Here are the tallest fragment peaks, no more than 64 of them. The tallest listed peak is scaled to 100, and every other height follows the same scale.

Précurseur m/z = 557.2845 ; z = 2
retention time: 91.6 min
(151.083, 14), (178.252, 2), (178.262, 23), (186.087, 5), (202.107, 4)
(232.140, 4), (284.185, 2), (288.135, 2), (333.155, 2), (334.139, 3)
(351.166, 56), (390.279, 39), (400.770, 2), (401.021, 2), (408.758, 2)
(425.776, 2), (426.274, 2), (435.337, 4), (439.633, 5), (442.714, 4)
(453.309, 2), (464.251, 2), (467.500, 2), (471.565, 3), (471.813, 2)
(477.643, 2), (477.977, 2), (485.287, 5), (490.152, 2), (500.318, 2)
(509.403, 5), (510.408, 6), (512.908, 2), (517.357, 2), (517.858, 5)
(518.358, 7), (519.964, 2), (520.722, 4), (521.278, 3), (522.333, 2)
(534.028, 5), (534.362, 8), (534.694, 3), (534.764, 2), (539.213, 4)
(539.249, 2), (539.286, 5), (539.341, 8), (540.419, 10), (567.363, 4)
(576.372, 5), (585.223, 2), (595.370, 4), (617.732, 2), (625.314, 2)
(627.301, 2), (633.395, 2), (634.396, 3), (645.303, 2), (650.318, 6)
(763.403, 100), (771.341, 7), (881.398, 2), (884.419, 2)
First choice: YFPELIANF
Confidence in the match: more likely than not, 80%
Precursor neutral mass: 1112.554 Da
Identified fragments:
(151.083, 14) <?>, (178.252, 2) <?>, (178.262, 23) <?>, (186.087, 5) <?>, (202.107, 4) <?>
(232.140, 4) <?>, (284.185, 2) <?>, (288.135, 2) <?>, (333.155, 2) <y3-18>, (334.139, 3) <y3-17>
(351.166, 56) <y3>, (390.279, 39) <?>, (400.770, 2) <?>, (401.021, 2) <?>, (408.758, 2) <?>
(425.776, 2) <?>, (426.274, 2) <?>, (435.337, 4) <?>, (439.633, 5) <?>, (442.714, 4) <?>
(453.309, 2) <?>, (464.251, 2) <y4>, (467.500, 2) <?>, (471.565, 3) <?>, (471.813, 2) <?>
(477.643, 2) <?>, (477.977, 2) <?>, (485.287, 5) <?>, (490.152, 2) <?>, (500.318, 2) <?>
(509.403, 5) <?>, (510.408, 6) <?>, (512.908, 2) <?>, (517.357, 2) <?>, (517.858, 5) <?>
(518.358, 7) <?>, (519.964, 2) <?>, (520.722, 4) <?>, (521.278, 3) <?>, (522.333, 2) <?>
(534.028, 5) <?>, (534.362, 8) <?>, (534.694, 3) <?>, (534.764, 2) <?>, (539.213, 4) <?>
(539.249, 2) <?>, (539.286, 5) <?>, (539.341, 8) <?>, (540.419, 10) <?>, (567.363, 4) <?>
(576.372, 5) <?>, (585.223, 2) <?>, (595.370, 4) <?>, (617.732, 2) <?>, (625.314, 2) <?>
(627.301, 2) <?>, (633.395, 2) <?>, (634.396, 3) <?>, (645.303, 2) <?>, (650.318, 6) <b5>
(763.403, 100) <b6>, (771.341, 7) <?>, (881.398, 2) <?>, (884.419, 2) <?>

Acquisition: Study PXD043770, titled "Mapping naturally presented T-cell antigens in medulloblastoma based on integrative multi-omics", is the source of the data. Species of origin: Homo sapiens. Sample conditions: material: brain tumor tissue; clinical group: medulloblastoma; extract: HLA class I immunoprecipitation (W6/32). No protease step here; the peptides were measured undigested. The peptide ions were fragmented by CID; the mass spectrometer was Orbitrap Fusion Lumos.